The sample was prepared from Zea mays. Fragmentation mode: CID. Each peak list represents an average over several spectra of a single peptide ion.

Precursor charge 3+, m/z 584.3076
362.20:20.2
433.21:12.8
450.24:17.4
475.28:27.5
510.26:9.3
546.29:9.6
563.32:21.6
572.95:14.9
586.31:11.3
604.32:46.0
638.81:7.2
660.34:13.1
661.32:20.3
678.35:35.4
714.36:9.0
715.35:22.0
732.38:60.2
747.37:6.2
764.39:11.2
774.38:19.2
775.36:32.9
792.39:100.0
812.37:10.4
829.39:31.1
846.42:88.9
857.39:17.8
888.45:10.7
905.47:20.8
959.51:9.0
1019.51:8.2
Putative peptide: QHALLDNLNQELSQK
Posterior probability: 0.99
Modified residues: none
Backbone bonds with an ion: 9 of 14
Interpreted peaks: 362.20 (y3+), 433.21 (b4-NH3+), 450.24 (b4+), 475.28 (y4+), 510.26 (b9++), 546.29 (b5-NH3+), 563.32 (b5+), 586.31 (y5-H2O+), 604.32 (y5+), 638.81 (b11++), 660.34 (b6-H2O+), 661.32 (b6-NH3+), 678.35 (b6+), 714.36 (y6-H2O+), 715.35 (y6-NH3+), 732.38 (y6+), 764.39 (a7+), 774.38 (b7-H2O+), 775.36 (b7-NH3+), 792.39 (b7+), 829.39 (y7-NH3+), 846.42 (y7+), 888.45 (b8-NH3+), 905.47 (b8+), 959.51 (y8+), 1019.51 (b9+)